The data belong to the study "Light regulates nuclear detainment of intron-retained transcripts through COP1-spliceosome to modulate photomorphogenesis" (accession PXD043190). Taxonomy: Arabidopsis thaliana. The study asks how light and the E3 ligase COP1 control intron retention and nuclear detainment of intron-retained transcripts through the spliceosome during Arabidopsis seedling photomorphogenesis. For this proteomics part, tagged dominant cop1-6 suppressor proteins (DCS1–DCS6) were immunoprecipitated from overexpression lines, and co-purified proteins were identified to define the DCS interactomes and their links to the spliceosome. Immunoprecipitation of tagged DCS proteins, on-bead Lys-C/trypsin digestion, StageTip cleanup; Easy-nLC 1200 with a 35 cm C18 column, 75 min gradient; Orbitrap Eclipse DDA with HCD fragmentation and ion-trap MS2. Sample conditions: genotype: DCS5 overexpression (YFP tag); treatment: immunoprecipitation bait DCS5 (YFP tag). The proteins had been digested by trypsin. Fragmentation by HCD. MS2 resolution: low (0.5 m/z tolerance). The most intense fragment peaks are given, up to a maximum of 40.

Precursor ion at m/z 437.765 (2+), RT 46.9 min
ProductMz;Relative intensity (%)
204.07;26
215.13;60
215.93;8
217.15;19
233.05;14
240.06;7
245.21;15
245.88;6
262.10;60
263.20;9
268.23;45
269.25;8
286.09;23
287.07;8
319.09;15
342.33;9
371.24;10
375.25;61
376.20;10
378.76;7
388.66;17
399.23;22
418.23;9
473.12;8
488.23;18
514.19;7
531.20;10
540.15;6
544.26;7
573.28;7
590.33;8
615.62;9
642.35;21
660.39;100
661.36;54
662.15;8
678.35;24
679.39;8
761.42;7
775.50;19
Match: TLATILDK
Assignment confidence: 99%
Elemental formula: C39H71N9O13; Calculated monoisotopic mass: 873.5171 Da; Share of listed intensity explained: 57%; Bonds covered: 5 of 7; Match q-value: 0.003; Termini: one end was not made by the enzyme; Order not shown by the fragments: T1-L2, D7-K8
Explained peaks: {"b2": 215.13, "y2": 262.10, "b3-H2O": 268.23, "b3": 286.09, "y3": 375.25, "y3 isotope": 376.20, "y4": 488.23, "y6-H2O": 642.35, "y6": 660.39, "y6 isotope": 661.36}